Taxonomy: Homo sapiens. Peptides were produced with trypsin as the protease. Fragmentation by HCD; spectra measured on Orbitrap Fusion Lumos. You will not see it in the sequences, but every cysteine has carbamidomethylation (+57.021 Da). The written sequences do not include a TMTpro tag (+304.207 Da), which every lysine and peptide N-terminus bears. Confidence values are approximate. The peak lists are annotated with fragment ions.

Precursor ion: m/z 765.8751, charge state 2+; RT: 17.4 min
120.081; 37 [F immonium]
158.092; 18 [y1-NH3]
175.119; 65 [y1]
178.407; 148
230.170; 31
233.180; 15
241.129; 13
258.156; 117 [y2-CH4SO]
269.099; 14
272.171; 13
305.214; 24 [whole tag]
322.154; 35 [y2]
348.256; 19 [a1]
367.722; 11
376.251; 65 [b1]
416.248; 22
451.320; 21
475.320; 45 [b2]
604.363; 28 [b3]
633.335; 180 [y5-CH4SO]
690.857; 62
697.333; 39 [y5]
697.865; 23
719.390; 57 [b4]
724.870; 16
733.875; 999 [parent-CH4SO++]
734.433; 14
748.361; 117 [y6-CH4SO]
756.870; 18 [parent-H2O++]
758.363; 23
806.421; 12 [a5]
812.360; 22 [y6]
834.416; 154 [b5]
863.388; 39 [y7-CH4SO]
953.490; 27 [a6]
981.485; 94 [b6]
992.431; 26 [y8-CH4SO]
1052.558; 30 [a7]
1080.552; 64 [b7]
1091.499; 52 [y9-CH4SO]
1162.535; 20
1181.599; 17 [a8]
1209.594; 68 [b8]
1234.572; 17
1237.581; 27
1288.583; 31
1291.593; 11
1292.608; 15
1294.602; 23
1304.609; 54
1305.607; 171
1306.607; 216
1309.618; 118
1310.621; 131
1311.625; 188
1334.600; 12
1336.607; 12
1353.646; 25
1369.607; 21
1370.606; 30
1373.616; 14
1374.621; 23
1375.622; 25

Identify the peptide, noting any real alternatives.
AVEDDFVEM[+15.9949]R
Posterior probability: 0.99

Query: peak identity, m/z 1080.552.
What appears at m/z 1080.552 is b7, namely the first 7 residues (AVEDDFV), charge 1+.

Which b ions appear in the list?
b1, b2, b3, b4, b5, b6, b7 and b8.

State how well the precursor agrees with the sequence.
m/z (calc) = 765.8751; error = 0.0 ppm.

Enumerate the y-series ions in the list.
y1, y2, y5 and y6.